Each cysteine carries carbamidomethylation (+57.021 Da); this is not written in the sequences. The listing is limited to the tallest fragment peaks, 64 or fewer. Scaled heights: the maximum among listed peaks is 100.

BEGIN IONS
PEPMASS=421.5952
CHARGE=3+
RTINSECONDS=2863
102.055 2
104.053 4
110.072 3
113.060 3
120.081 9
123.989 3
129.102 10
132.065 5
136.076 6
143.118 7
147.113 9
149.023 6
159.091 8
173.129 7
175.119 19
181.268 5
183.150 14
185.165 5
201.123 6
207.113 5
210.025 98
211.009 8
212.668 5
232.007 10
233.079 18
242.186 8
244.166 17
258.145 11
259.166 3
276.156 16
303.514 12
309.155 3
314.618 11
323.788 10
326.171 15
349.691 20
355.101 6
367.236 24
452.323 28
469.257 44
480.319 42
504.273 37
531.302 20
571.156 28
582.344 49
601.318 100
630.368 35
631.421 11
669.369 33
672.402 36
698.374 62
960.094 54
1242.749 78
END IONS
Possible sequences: {"IKIPLPPLDEK": 0.99}
Molecular formula: C60H103N13O16
Calculated mass: 1261.7646 Da
Error: -0.6 ppm
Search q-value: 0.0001
Protein: Cullin family profile domain-containing protein (CHLRE_17g734400v5, A0A2K3CR94)
Organism: Chlamydomonas reinhardtii
Identified fragments: 102.055: E immonium; 129.102: y1-H2O; 147.113: y1; 242.186: b2; 258.145: y2-H2O; 276.156: y2; 326.171: internal-PLD; 349.691: y6++; 452.323: b4; 504.273: y4; 601.318: y5; 698.374: y6

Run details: This one is from Chlamydomonas reinhardtii. Recorded for this sample: material: cells, membrane-enriched pellet; treatment: control (UV-B blocked); time: 16 h; medium: High Salt Medium. The sample was digested using trypsin. Source instrument: Q Exactive HF.